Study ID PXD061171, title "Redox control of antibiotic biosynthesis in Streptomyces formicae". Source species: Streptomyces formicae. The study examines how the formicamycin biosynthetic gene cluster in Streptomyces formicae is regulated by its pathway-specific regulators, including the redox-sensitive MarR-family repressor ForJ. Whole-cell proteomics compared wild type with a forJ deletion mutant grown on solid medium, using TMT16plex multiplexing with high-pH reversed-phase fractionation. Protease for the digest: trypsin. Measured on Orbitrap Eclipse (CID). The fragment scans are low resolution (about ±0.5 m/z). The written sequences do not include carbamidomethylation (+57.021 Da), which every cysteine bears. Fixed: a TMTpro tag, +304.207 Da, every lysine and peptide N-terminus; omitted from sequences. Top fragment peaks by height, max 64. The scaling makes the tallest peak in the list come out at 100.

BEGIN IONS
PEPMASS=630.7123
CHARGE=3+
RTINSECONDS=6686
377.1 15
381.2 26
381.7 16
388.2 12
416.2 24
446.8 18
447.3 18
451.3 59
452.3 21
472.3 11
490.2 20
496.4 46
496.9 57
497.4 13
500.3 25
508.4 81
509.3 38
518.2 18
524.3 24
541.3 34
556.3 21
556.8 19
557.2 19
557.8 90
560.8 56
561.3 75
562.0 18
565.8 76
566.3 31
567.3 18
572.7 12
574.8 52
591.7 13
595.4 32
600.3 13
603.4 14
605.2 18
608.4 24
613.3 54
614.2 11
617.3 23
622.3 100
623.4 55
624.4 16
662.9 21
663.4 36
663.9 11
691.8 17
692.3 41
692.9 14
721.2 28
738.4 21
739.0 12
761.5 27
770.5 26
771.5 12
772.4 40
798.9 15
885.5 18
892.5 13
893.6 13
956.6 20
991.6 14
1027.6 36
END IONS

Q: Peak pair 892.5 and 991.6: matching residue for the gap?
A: The difference is 99.1, which corresponds to valine (V), residue mass 99.1.

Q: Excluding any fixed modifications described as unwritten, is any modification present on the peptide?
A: No.

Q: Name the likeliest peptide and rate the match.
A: IFTILVEFGDK
Estimated confidence: 99%

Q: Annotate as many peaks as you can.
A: b7^2 (561.3); y1 (451.3); y3 (623.4); y8^2 (613.3); b6^2 (496.4); y2 (566.3); b4-18 (761.5); y4 (770.5); y7^2 (556.3); b9^2 (662.9); y1 isotope (452.3); b5^2 (446.8); y3 isotope (624.4); b6 (991.6); b5 (892.5); y4 isotope (771.5)